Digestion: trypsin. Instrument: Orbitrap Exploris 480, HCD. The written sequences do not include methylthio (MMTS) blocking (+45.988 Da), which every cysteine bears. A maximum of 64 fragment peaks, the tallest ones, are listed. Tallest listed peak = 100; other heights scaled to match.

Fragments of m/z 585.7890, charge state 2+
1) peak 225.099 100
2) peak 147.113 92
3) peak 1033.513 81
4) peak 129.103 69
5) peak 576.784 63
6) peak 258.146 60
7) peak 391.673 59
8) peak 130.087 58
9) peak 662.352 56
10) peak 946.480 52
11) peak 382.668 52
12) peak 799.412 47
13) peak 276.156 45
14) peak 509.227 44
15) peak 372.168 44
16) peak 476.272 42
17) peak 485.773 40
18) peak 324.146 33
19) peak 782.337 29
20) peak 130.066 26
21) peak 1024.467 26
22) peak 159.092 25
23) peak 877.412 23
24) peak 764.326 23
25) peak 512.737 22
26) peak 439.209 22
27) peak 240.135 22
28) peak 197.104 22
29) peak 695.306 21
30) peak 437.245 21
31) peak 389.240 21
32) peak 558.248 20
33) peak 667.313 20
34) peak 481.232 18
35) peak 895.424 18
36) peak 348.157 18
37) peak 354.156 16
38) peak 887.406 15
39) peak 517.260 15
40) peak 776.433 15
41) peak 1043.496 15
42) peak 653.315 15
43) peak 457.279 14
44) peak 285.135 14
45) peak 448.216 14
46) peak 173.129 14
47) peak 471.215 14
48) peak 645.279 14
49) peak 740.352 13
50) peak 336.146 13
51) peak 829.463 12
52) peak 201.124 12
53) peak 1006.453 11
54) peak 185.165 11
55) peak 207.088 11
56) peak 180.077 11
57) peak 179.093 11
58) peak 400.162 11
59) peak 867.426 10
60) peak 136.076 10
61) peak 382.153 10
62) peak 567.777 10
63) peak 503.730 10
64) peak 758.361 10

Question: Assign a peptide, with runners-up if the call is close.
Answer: HSFHWSLEK, confident, 99%

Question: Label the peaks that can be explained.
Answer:
147.113: y1 +K
276.156: y2 +E
389.240: y3 +L
476.272: y4 +S
662.352: y5 +W
799.412: y6 +H
946.480: y7 +F
1033.513: y8 +S
517.260: y8++
225.099: b2 +HS
372.168: b3 +F
509.227: b4 +H
695.306: b5 +W
348.157: b5++
782.337: b6 +S
391.673: b6++
895.424: b7 +L
448.216: b7++
1024.467: b8 +E
512.737: b8++
129.103: y1-H2O
130.087: y1-NH3
258.146: y2-H2O
207.088: b2-H2O
354.156: b3-H2O
764.326: b6-H2O
382.668: b6-H2O++
877.412: b7-H2O
439.209: b7-H2O++
1006.453: b8-H2O
503.730: b8-H2O++
197.104: a2
481.232: a4
667.313: a5
867.426: a7
576.784: p-H2O++
173.129: int. SL-CO
201.124: int. SL
285.135: int. FH
324.146: int. HW
471.215: int. FHW
558.248: int. SFHW
159.092: imm(W)